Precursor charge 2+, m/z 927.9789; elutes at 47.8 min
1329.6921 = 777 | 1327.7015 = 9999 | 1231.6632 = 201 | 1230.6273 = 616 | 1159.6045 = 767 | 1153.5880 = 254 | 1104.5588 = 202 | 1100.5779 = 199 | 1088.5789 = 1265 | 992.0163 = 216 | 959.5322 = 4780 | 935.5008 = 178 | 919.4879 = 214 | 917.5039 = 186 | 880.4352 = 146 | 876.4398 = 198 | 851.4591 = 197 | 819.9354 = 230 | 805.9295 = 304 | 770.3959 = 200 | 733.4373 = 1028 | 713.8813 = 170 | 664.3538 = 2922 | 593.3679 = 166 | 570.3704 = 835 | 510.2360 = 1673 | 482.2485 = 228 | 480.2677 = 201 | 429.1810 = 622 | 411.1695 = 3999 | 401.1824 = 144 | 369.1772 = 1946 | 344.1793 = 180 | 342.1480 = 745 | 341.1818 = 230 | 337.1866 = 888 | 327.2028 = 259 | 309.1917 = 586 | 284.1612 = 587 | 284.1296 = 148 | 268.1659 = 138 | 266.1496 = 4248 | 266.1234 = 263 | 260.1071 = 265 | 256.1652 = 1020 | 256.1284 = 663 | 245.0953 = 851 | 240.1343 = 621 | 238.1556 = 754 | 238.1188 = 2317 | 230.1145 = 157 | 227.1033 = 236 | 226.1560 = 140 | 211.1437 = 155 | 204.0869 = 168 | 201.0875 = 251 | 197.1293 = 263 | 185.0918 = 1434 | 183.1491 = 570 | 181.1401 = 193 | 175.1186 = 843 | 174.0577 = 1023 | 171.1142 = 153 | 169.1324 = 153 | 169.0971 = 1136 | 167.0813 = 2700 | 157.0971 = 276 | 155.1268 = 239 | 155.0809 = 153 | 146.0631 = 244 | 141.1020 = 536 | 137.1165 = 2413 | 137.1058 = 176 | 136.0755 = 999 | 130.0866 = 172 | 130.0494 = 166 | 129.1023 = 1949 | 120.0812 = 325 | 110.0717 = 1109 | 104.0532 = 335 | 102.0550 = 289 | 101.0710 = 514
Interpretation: (+42.01)-MAPSVPAAEPEYPKGIR (0.99)
Elemental formula: C83H131N21O25S
Calculated mass: 1853.9346 Da
Precursor mass error: +4.7 ppm
Backbone bonds with an ion: 11 of 16
Protein: Adenylate kinase 2, mitochondrial (AK2, P54819)
Order taken from the database: P6-A7, P10-E11, P13-I16
Fragment assignments:
1327.7015  y12
959.5322  y8
266.1496  int(PSV-H2O)
411.1695  b4-H2O
664.3538  y12++
167.0813  int(PS-H2O)
238.1188  int(APS-H2O)
369.1772  int(PAAE)
510.2360  b5-H2O
185.0918  int(PS)
1088.5789  y9
169.0971  int(AP)
733.4373  y6
174.0577  b1
136.0755  Imm-Y
245.0953  b2
175.1186  y1
570.3704  y5
1159.6045  y10
342.1480  b3
256.1284  int(APS)
429.1810  b4
240.1343  int(PAA)
284.1612  int(PSV)
141.1020  int(AP-CO)
104.0532  Imm-M
805.9295  y15++
102.0550  Imm-E
157.0971  int(PS-CO)
197.1293  int(VP)
201.0875  int(AE)
146.0631  a1
227.1033  int(EP)
480.2677  y8++
713.8813  y13++
169.1324  int(VP-CO)
171.1142  int(GI)
401.1824  a4
226.1560  int(PK)
268.1659  int(VPA)

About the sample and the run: The sample analysed here came from Homo sapiens. Experimental condition: material: cell lysate; method: SILAC, Q Exactive; silac pair: MCF-10A vs MCF-7. Proteins were subjected to digestion with trypsin. MS/MS fragmentation: HCD.